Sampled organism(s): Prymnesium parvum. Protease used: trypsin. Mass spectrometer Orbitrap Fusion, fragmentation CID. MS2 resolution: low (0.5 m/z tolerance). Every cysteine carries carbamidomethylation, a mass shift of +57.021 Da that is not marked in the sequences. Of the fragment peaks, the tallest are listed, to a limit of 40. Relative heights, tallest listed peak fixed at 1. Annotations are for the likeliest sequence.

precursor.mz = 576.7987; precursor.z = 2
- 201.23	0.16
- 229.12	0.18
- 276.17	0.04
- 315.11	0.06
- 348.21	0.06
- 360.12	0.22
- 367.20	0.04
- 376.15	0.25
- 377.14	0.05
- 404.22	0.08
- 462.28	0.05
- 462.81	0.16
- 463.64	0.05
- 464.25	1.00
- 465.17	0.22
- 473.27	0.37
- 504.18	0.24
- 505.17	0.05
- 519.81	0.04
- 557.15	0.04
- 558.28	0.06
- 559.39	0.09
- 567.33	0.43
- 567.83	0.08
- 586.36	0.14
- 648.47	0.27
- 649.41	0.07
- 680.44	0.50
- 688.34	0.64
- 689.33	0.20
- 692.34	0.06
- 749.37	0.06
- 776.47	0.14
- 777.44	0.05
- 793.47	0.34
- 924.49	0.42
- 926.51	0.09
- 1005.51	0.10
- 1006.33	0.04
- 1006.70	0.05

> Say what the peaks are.
404.22	y4+
567.33	y5+ +Y
680.44	y6+ +L
793.47	y7+ +I
924.49	y8+ +M
462.81	y8++
229.12	b2+ +DI
360.12	b3+ +M
473.27	b4+ +I
586.36	b5+ +L
749.37	b6+ +Y
776.47	y7-NH3+
558.28	a5+
201.23	a2+ or y2-NH3+
567.83	precursor-H2O++
777.44	y7-NH3+ isotope

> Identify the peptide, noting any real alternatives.
  DIMILYDAAK (secure)

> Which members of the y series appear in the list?
y4, y5, y6, y7 and y8.

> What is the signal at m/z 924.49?
At m/z 924.49: y8+, corresponding to the last 8 residues (MILYDAAK), charge 1+.

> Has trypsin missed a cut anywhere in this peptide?
Missed cleavages: none.